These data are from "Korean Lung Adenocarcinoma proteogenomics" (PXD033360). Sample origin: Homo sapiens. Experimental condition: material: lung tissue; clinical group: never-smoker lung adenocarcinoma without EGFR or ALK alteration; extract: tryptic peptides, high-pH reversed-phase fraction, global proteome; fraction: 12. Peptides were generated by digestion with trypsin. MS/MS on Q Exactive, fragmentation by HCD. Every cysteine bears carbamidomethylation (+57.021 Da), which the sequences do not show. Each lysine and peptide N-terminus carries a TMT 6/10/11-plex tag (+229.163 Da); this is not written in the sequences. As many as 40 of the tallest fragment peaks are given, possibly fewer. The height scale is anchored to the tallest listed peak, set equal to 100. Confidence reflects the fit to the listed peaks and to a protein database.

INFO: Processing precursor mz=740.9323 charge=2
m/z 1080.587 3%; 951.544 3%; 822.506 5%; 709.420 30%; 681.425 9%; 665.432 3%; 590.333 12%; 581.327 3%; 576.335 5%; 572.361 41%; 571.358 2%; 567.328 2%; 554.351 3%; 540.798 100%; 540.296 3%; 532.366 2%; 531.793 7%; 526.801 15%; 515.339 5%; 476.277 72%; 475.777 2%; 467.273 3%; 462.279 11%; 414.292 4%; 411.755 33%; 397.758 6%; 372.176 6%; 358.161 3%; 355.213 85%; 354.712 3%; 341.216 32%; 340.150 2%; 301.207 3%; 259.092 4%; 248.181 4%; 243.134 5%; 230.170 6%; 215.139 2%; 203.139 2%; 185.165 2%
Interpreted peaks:
y2 +LA 203.14
b1 +A 301.21
b2 +L 414.29
b3 +T 515.34
b4 +G 572.36
b5 +H 709.42
b6 +L 822.51
b6²⁺ 411.76
b7 +E 951.54
b7²⁺ 476.28
b8 +E 1080.59
b8²⁺ 540.80
b9²⁺ +V 590.33
b4-H2O 554.35
b7-H2O²⁺ 467.27
b8-H2O²⁺ 531.79
b9-H2O²⁺ 581.33
a5 681.43
int. LT 215.14
int. LE 243.13
int. EE 259.09
int. EEV-H2O 340.15
int. EEV 358.16
int. LEE 372.18
cleaved tag 230.17
Plausible peptides:
1) ALTGHLEEVVLA | 99%
Formula: C64[13C]4H114N15[15N]O20
Precursor error: +0.0 ppm
Species: Homo sapiens
Neutral mass: 1479.850 Da
Order not fixed by the main ion series: L11-A12